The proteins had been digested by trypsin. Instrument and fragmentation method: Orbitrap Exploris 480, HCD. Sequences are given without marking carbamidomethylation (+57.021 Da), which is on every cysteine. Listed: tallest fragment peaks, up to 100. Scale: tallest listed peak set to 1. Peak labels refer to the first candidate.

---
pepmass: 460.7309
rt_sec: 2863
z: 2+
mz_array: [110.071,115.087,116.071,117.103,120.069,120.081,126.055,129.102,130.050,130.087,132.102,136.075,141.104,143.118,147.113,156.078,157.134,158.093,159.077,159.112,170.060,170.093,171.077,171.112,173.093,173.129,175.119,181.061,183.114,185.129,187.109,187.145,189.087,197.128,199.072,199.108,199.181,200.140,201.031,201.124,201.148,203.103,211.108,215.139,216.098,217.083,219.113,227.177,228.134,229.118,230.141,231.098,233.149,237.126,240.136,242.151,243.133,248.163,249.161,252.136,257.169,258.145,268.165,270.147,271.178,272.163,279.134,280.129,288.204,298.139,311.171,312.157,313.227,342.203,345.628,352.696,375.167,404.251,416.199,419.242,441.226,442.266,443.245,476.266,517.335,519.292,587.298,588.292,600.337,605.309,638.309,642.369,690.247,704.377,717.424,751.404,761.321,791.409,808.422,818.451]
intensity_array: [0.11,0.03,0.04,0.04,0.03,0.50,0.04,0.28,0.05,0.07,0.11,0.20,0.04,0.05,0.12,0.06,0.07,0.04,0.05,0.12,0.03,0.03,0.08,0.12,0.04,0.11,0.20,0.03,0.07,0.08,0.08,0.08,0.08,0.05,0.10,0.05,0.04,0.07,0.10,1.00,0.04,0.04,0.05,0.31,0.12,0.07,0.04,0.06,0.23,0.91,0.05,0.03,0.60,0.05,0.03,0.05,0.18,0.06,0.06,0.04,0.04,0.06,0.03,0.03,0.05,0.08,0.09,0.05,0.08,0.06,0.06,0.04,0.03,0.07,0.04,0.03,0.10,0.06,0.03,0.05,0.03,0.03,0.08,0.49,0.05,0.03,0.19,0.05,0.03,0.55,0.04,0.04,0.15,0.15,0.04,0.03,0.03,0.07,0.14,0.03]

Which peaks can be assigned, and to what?
y5 605.309, y4 476.266, y1 175.119, y5-H2O 587.298, y6 704.377, b2-H2O 199.072, a2 189.087, y2 288.204, b2 217.083, y7 791.409, b3-H2O 298.139, y2-NH3 271.178, y3 419.242, y1-NH3 158.093, y6++ 352.696

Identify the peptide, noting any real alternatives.
ESVEGMLR
Assignment confidence: near certain, 99%
Alternative assignments: none found

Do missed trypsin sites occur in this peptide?
None were missed.

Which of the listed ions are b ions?
b2.

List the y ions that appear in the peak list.
y1, y2, y3, y4, y5, y6 and y7.

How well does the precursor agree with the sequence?
Error in ppm: +4.3 (calculated m/z 460.7289).